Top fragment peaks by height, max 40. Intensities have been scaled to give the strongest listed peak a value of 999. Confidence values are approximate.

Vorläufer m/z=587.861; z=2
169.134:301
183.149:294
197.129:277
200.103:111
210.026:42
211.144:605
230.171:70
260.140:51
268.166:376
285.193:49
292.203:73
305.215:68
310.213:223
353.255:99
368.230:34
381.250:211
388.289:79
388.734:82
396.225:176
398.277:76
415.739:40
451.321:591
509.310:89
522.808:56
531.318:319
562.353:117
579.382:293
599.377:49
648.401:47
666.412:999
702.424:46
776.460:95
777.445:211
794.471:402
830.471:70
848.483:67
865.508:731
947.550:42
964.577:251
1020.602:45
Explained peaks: 666.412 -> y3+, 865.508 -> y5+, 211.144 -> b2+, 451.321 -> y1+, 794.471 -> y4+, 268.166 -> internal PVA, 531.318 -> y7++, 169.134 -> internal PV-CO, 183.149 -> a2+, 579.382 -> y2+, 197.129 -> internal PV, 964.577 -> y6+, 310.213 -> b3+, 777.445 -> y4-NH3+, 381.250 -> b4+, 396.225 -> internal PVAQ, 562.353 -> y2-NH3+, 200.103 -> internal AQ, 353.255 -> a4+, 776.460 -> y4-H2O+, 509.310 -> b5+, 388.734 -> y4-H2O++, 292.203 -> b3-H2O+, 305.215 -> cleaved tag, 848.483 -> y5-NH3+, 522.808 -> y7-NH3++, 648.401 -> y3-H2O+, 947.550 -> y6-NH3+
Candidate sequences:
1. LPVAQSQK[TMTpro], confident
Modifications: a TMTpro tag on K8; Formula: C46[13C]7H92N12[15N]2O15; Monoisotopic mass: 1173.7042 Da; Intensity explained: 92%; Bonds covered: 7 of 7; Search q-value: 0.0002; From protein: MICOS complex subunit Mic60 (Immt, Q8CAQ8); Taxon: Mus musculus; Neutral mass: 1173.707 Da

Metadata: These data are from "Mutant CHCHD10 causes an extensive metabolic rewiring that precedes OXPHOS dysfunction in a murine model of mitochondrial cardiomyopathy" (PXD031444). Sample from Mus musculus. Experimental condition: material: heart. Protein cleavage by trypsin. Instrument used: Orbitrap Fusion Lumos. Fragmentation used: HCD.